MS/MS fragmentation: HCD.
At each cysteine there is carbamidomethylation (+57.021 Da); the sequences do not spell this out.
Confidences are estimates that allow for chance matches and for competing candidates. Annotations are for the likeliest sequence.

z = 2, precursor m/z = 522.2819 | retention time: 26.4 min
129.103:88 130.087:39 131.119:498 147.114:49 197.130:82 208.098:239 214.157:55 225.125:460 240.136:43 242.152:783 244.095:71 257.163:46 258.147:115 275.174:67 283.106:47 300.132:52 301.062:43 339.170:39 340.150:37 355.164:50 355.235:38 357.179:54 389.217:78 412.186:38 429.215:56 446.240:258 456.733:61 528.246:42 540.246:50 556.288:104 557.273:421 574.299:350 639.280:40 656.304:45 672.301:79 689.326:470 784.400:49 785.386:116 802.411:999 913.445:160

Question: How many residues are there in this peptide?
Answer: The peptide has 9 residues.

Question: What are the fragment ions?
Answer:
147.114: y(1) +K
275.174: y(2) +Q
389.217: y(3) +N
446.240: y(4) +G
574.299: y(5) +Q
689.326: y(6) +D
802.411: y(7) +L
242.152: b(2) +LQ
355.235: b(3) +L
129.103: y(1)-18
130.087: y(1)-17
257.163: y(2)-18
258.147: y(2)-17
429.215: y(4)-17
557.273: y(5)-17
672.301: y(6)-17
784.400: y(7)-18
785.386: y(7)-17
913.445: y(8)-17
456.733: y(8)-18^2
225.125: b(2)-17
214.157: a(2)
244.095: int. DQ
300.132: int. QGN
357.179: int. QLD

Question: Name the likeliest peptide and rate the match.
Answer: LQLDQGNQK
Estimated probability: 0.99

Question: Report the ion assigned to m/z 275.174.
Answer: m/z 275.174 is identified as y(2), representing the last 2 residues (QK), charge 1+.

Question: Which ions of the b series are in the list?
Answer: b2 and b3.

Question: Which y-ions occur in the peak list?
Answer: y1, y2, y3, y4, y5, y6 and y7.

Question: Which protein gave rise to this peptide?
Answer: Leucine zipper transcription factor-like protein 1 (LZTFL1, Q9NQ48), residues 192 to 200.